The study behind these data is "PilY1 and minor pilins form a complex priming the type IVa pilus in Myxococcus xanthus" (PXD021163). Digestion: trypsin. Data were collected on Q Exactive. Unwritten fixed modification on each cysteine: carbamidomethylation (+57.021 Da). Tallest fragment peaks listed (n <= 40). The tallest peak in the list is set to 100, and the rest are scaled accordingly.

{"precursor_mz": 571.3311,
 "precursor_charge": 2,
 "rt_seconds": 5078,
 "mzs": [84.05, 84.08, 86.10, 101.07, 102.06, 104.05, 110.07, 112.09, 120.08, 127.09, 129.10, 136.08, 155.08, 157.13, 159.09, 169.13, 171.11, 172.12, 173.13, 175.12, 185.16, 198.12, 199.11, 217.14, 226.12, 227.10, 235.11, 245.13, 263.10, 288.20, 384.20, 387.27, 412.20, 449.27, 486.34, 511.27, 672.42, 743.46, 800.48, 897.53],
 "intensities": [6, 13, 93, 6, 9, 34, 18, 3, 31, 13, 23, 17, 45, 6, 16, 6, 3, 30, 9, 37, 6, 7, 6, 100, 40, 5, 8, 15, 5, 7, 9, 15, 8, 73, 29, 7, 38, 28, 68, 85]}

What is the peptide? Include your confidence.
MLPGAWVVLR
Confidence in the match: 99%

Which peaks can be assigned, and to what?
Imm-L/I 86.10
Imm-M 104.05
Imm-R-NH3 112.09
int PG-CO 127.09
int PG 155.08
Imm-W 159.09
y1 175.12
a2 217.14
int PGA 226.12
b2 245.13
y2 288.20
y3 387.27
int PGAW 412.20
y8++ 449.27
y4 486.34
int PGAWV 511.27
y5 672.42
y6 743.46
y7 800.48
y8 897.53

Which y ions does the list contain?
y1, y2, y3, y4, y5, y6, y7 and y8.

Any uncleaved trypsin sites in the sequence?
Missed sites: 0.